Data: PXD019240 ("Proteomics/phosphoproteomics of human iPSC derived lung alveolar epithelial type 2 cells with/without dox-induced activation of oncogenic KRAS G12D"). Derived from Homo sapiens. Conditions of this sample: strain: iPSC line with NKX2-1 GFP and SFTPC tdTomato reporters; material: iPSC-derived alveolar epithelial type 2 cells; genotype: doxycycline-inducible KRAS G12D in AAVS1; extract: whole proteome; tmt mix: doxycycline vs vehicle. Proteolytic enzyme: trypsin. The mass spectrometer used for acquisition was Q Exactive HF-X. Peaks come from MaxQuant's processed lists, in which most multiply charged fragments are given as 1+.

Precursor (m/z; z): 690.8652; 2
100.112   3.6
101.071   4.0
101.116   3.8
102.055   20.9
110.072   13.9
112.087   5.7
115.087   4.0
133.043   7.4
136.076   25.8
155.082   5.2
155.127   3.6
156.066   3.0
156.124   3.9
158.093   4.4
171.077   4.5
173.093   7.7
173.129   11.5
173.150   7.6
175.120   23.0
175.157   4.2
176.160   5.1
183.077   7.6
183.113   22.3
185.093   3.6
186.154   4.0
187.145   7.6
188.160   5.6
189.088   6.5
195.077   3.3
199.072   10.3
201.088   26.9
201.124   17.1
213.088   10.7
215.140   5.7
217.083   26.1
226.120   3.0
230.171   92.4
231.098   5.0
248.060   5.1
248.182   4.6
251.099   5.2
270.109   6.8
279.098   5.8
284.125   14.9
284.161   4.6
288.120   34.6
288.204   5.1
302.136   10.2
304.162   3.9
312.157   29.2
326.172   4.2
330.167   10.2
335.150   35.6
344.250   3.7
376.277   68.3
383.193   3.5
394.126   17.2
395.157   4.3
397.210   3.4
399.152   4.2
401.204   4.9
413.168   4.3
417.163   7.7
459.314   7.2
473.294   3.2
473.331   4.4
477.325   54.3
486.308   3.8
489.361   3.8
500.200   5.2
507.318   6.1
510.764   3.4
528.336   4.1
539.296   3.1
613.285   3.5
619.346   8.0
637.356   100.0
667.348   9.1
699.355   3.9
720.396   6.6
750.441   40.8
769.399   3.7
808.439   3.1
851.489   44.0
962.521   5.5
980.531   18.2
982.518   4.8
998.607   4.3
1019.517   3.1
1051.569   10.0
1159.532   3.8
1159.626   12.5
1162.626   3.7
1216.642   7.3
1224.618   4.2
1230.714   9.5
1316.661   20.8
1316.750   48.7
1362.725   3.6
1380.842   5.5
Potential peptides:
#1 ISEAETLC(cam)TK(tmt) - 0.99
Modifications: carbamidomethylation on C8 and a TMT 6/10/11-plex tag on K10; Monoisotopic mass: 1379.7169 Da; Intensity explained: 54%; Bond coverage: 8 of 9; Species: Homo sapiens; Precursor neutral mass: 1379.716 Da; Residues the ladder does not order: I1-S2
Matched peaks:
  102.055 imm(E)
  133.043 imm(C(cam))
  173.129 a2
  183.113 b2-18
  201.124 b2
  230.171 intact tag
  270.109 SEA-18 internal
  284.125 AET-18 internal
  288.120 SEA internal
  302.136 AET internal
  312.157 b3-18
  330.167 b3
  376.277 y1
  383.193 b4-18
  401.204 b4
  417.163 SEAE internal
  459.314 y2-18
  477.325 y2
  613.285 b6-18
  619.346 y3-18
  637.356 y3
  750.441 y4
  851.489 y5
  962.521 y6-18
  980.531 y6
  1051.569 y7